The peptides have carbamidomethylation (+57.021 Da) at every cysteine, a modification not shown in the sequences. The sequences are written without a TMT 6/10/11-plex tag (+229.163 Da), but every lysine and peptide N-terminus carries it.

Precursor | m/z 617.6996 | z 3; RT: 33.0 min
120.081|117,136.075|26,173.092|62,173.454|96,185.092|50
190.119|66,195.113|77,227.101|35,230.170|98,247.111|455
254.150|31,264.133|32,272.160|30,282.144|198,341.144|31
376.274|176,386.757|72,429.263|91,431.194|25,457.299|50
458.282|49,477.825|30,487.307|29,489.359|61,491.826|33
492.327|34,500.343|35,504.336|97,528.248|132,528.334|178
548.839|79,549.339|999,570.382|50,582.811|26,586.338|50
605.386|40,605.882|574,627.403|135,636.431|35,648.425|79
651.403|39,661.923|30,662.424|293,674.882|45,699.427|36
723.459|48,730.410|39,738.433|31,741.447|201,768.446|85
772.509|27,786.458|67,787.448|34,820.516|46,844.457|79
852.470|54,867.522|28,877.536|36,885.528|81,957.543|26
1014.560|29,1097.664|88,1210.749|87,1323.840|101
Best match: AKNPLDLLPPSPM
ID confidence: 0.99
Chemical formula: C79[13C]8H145N17[15N]2O22S; Precursor mass error: +1.5 ppm; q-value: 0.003; Observed mass: 1850.077 Da; Termini: one end was not made by the enzyme; Order not shown by the fragments: A1-N3, P4-L5, P10-S11, P12-M13
Fragment annotation: 247.111 y2, 431.194 y4, 528.248 y5, 772.509 b3, 386.757 b3++, 491.826 b5++, 1097.664 b6, 549.339 b6++, 1210.749 b7, 605.882 b7++, 1323.840 b8, 662.424 b8++, 185.092 internal PS, 195.113 internal PP, 264.133 internal PPS-H2O, 282.144 internal PPS, 230.170 tag ion, 492.327 b5++ isotope

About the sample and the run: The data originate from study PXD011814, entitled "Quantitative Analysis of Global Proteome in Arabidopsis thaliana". Sampled organism(s): Arabidopsis thaliana. Liquid nitrogen grinding, urea lysis, TCA precipitation, trypsin digestion, TMT 6-plex labelling, high pH RP-HPLC into 18 fractions, nanoLC-MS/MS on Q Exactive with EASY-nLC 1000. Experimental condition: material: seedling. Proteins were subjected to digestion with trypsin. The spectra come from Q Exactive, and fragmentation was by HCD.